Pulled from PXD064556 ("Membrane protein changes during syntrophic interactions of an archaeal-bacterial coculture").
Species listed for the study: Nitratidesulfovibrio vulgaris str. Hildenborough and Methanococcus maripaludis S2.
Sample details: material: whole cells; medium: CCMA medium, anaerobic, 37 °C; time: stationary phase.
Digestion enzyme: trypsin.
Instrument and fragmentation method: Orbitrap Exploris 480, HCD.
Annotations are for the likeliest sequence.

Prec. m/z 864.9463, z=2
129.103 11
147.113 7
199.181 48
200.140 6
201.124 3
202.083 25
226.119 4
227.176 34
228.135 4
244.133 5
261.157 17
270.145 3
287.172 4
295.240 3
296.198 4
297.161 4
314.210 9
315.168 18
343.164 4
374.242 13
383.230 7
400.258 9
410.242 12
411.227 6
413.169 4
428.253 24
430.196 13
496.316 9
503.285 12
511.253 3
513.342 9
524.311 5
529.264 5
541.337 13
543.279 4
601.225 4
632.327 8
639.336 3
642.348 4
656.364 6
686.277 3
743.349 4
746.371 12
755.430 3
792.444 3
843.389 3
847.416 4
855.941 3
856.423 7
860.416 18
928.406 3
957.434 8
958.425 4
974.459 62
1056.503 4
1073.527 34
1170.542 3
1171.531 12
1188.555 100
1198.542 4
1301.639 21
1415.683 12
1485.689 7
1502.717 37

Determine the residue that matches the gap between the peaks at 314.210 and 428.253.
The difference is 114.043, which corresponds to asparagine (N), residue mass 114.043.

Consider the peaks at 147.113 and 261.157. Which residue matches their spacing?
With a residue mass of 114.043, asparagine (N) matches the gap of 114.044.

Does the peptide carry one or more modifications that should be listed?
No.

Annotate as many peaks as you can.
147.11 y1 | 261.16 y2 | 374.24 y3 | 503.29 y4 | 632.33 y5 | 746.37 y6 | 860.42 y7 | 974.46 y8 | 1073.53 y9 | 1188.56 y10 | 1301.64 y11 | 1415.68 y12 | 1502.72 y13 | 227.18 b2 | 314.21 b3 | 428.25 b4 | 541.34 b5 | 656.36 b6 | 755.43 b7 | 129.10 y1-H2O | 244.13 y2-NH3 | 843.39 y7-NH3 | 957.43 y8-NH3 | 1056.50 y9-NH3 | 1170.54 y10-H2O | 1171.53 y10-NH3 | 1485.69 y13-NH3 | 743.35 y13-NH3++ | 296.20 b3-H2O | 410.24 b4-H2O | 411.23 b4-NH3 | 524.31 b5-NH3 | 639.34 b6-NH3 | 199.18 a2 | 400.26 a4 | 513.34 a5 | 855.94 p-H2O++ | 200.14 internal NI-CO | 201.12 internal LS | 202.08 internal SN | 228.14 internal NI | 315.17 internal LSN | 343.16 internal NID | 430.20 internal SNID

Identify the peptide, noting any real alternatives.
ILSNIDVNNNEELNK
Estimated confidence: very strong
Next best: -

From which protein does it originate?
Phosphoenolpyruvate synthase (ppsA, Q6LY97, Methanococcus maripaludis), residues 62 to 76.

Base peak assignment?
The signal at m/z 1188.555 is annotated y10: the last 10 residues (DVNNNEELNK), charge 1+.

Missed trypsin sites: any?
No, none.

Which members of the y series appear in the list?
y1, y2, y3, y4, y5, y6, y7, y8, y9, y10, y11, y12 and y13.